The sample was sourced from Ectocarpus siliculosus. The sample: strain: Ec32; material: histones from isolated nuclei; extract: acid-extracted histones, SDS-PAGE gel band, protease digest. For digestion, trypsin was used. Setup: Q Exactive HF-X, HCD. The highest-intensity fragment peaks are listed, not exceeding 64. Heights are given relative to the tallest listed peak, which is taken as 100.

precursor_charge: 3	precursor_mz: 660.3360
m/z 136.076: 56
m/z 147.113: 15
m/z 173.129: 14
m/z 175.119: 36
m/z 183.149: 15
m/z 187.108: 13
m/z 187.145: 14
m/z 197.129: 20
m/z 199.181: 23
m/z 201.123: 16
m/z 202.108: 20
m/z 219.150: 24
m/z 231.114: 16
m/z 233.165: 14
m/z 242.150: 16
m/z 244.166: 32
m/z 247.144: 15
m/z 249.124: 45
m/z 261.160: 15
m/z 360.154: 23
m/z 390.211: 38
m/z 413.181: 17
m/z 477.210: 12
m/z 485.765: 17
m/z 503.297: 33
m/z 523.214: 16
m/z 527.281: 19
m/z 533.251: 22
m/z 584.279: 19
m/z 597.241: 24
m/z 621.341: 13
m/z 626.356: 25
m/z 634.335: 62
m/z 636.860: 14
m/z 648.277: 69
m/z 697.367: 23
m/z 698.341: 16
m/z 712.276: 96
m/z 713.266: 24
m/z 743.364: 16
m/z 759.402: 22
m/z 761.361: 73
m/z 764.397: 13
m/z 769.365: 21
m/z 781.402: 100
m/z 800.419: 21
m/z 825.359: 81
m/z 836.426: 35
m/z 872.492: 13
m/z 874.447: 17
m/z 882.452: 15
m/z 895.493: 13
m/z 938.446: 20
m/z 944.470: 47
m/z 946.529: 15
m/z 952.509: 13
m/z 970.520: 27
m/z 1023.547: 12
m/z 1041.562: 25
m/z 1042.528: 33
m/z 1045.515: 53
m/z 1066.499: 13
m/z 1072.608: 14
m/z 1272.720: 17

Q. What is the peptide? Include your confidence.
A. SPTIQVSSIGAIIDM(ox)M(ox)QR
How sure: 99%
Other contenders: none

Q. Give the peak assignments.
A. y1 = 175.119, int(IGA) = 242.150, y6 2+ = 413.181, b5 = 527.281, y4-CH4SO = 533.251, y4 = 597.241, b6 = 626.356, y5-CH4SO = 648.277, y5 = 712.276, y6-CH4SO = 761.361, b8 = 800.419, y6 = 825.359, y7-CH4SO = 874.447, b9-H2O = 895.493, y7 = 938.446, b10-H2O = 952.509, b10 = 970.520, b11-H2O = 1023.547, b11 = 1041.562, y9 = 1066.499
Probably mixed in: EFTYFMLGASR [z=2] - y4 = 390.211, y5 = 503.297, y6 = 634.335, y7 = 781.402, y8 = 944.470, y9 = 1045.515